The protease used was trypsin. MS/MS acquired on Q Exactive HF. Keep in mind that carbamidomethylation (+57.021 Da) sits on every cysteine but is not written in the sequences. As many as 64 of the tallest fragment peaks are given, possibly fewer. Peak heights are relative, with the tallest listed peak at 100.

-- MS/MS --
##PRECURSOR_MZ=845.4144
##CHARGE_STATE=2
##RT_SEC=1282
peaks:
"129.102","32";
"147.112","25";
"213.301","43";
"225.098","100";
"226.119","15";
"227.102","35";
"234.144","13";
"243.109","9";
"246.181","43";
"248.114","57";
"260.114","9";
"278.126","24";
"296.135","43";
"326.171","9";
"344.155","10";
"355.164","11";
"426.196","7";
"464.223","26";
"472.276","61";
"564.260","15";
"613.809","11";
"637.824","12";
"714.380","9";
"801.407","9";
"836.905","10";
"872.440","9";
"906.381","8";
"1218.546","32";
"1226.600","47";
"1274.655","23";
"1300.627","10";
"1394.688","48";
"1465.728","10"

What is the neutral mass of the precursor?
The expression (m/z − 1.00728) × 2 evaluates to 1688.814 Da.

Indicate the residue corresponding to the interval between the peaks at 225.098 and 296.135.
The distance between the peaks is 71.037, which fits the residue mass of alanine (A), 71.037.

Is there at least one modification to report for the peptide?
No.

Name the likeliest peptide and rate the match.
HSAPAPQEASNGAPEVK
How sure: 99%

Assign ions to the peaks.
129.102 [y1-H2O], 147.112 [y1], 225.098 [b2], 226.119 [PQ internal], 227.102 [PE internal], 243.109 [NGA internal], 246.181 [y2], 278.126 [b3-H2O], 296.135 [b3], 326.171 [PEV internal], 426.196 [APQE internal], 464.223 [b5], 472.276 [y4], 613.809 [y12(2+)], 714.380 [y7], 801.407 [y8], 836.905 [parent-NH3(2+)], 872.440 [y9], 1218.546 [b13], 1226.600 [y12], 1394.688 [y14], 1465.728 [y15]